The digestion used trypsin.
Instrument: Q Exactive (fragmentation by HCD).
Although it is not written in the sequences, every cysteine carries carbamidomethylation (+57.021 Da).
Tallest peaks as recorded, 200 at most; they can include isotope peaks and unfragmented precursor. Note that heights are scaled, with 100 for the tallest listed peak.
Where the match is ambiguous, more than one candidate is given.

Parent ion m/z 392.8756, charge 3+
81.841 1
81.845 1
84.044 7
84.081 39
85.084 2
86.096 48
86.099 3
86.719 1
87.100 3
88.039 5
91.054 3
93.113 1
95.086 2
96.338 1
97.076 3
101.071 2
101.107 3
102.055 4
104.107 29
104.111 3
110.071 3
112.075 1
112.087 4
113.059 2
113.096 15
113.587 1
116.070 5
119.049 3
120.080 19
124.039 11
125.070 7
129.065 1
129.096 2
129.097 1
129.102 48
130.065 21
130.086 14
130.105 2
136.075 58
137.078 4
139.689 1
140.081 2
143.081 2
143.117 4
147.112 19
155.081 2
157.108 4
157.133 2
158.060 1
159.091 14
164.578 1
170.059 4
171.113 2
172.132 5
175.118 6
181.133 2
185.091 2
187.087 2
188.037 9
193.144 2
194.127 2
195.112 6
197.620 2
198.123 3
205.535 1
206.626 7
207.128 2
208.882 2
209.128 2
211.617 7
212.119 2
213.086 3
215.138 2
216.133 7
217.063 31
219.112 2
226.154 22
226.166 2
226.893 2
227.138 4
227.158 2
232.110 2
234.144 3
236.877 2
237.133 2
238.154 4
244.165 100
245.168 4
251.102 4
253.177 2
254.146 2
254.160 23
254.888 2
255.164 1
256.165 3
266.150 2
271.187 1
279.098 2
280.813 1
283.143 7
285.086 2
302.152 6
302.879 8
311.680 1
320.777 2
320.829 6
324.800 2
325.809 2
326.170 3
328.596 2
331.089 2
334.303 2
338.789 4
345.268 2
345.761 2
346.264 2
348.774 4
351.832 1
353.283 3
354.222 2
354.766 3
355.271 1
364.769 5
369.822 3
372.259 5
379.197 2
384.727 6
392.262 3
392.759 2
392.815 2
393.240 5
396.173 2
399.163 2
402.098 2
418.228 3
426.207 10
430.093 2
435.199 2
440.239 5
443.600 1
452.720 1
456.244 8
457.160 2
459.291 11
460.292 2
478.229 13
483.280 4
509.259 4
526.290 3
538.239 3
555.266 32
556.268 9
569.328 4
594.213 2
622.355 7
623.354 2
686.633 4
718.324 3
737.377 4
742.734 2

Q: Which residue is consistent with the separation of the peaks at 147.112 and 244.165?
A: Observed 97.053, residue mass 97.053, matched to proline (P).

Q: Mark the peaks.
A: 147.112: y_1 +K, 244.165: y_2 +P, 372.259: y_3 +K, 459.291: y_4 +S, 622.355: y_5 +Y, 311.680: y_5²⁺, 737.377: y_6 +D, 254.160: b_2 +RP, 440.239: b_3 +W, 555.266: b_4 +D, 718.324: b_5 +Y, 129.102: y_1-H2O, 130.086: y_1-NH3, 226.154: y_2-H2O, 227.138: y_2-NH3, 237.133: b_2-NH3, 211.617: b_3-H2O²⁺, 538.239: b_4-NH3, 226.166: a_2, 379.197: int YSK, 399.163: int PWD, 84.081: imm. K-NH3, 88.039: imm. D, 101.107: imm. K, 112.087: imm. R-NH3, 136.075: imm. Y, 159.091: imm. W, 85.084: imm. K-NH3+i, 130.105: y_1-H2O+i, 137.078: imm. Y+i, 212.119: b_3-H2O²⁺+i, 245.168: y_2+i, 255.164: b_2+i, 460.292: y_4+i, 556.268: b_4+i, 623.354: y_5+i

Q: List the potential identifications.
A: RPWDYSKPK
Match probability: 99%
Alternative assignments: none in contention

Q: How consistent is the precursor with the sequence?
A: The calculated m/z is 392.8769, so the error is -3.2 ppm.

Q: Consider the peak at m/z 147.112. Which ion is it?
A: The annotation at m/z 147.112 is y_1, which stands for the last residue (K), charge 1+.